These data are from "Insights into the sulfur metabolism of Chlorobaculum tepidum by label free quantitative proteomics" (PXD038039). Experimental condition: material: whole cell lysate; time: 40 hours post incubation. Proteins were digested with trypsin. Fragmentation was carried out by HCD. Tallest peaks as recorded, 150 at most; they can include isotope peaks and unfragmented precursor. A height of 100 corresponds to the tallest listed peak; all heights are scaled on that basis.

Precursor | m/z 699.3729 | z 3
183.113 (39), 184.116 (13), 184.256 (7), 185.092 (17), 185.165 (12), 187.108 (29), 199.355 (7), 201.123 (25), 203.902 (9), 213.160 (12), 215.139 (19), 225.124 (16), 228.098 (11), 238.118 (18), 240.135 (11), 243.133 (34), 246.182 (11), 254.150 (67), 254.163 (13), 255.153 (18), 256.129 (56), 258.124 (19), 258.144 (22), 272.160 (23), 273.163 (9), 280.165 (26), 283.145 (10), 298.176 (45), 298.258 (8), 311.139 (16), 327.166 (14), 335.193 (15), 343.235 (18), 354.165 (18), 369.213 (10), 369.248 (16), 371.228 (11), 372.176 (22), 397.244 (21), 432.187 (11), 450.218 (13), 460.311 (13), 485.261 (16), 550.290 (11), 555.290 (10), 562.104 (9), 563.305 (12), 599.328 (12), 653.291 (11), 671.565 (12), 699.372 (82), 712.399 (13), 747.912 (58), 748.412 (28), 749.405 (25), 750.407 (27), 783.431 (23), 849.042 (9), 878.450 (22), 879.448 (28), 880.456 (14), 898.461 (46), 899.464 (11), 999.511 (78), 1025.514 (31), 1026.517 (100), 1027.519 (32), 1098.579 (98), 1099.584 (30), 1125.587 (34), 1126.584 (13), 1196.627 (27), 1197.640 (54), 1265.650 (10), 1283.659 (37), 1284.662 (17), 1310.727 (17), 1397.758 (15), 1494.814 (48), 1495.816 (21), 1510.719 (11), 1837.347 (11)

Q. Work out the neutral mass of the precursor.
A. That works out to 2095.097 Da: (m/z − 1.00728) × 3.

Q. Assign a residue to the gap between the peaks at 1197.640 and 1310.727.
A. The match is leucine or isoleucine (L/I): gap 113.087, residue mass 113.084.

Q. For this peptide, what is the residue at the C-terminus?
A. K (lysine).

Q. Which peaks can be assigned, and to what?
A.
1098.579  y10
699.372  parent^3+
999.511  y9
747.912  y14^2+
256.129  b3-H2O
1197.640  y11
1494.814  y14
898.461  y8
298.176  int PSL
1099.584  y10 iso1
187.108  b2
748.412  y14^2+ iso1
280.165  int PSL-H2O
783.431  y15^2+
258.144  int VTG
1495.816  y14 iso1
397.244  int PSLV
1310.727  y12
1397.758  y13
327.166  b4-H2O
712.399  y6
460.311  y4
599.328  y11^2+
899.464  y8 iso1
240.135  int VTG-H2O
246.182  y2
432.187  int SSAW
369.213  int APSL

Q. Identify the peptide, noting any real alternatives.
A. VSSAWAPSLVVTGEHDLTVK (99%)
Likely interfering peptide: ISAVFESIVDSTK [z=2] - b2 201.123, b3 272.160, y3 335.193, b4 371.228, y4 450.218, y7 749.405, y8 878.450, y9 1025.514